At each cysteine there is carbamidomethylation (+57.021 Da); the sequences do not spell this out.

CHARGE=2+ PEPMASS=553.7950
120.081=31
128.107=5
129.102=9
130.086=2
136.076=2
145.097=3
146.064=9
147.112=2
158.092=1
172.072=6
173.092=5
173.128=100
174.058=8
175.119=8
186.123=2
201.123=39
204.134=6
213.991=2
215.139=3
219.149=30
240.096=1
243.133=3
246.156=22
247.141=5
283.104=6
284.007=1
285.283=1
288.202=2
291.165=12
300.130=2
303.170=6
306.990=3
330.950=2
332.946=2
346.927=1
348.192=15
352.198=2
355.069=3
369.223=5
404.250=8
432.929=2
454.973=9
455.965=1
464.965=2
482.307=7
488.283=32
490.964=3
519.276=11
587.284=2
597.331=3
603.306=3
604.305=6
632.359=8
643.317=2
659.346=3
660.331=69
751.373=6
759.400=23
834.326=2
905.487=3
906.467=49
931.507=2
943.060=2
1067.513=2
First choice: TVFVGN[Deamidated]LEAR [99%]
Mass error: -1.2 ppm; Backbone bonds with an ion: 7 of 9; From protein: Splicing regulator RBM11 (RBM11, P57052); Organism: Homo sapiens; Measured neutral mass: 1105.575 Da
Fragment ions:
  120.081 imm(F)
  158.092 y(1)-NH3
  173.128 a(2)
  175.119 y(1)
  201.123 b(2)
  215.139 internal LE-CO
  243.133 internal LE
  246.156 y(2)
  348.192 b(3)
  488.283 y(4)
  603.306 y(5)
  660.331 y(6)
  759.400 y(7)
  906.467 y(8)

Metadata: The sample is from Homo sapiens. Peptides were produced with trypsin as the protease. Acquired with HCD fragmentation.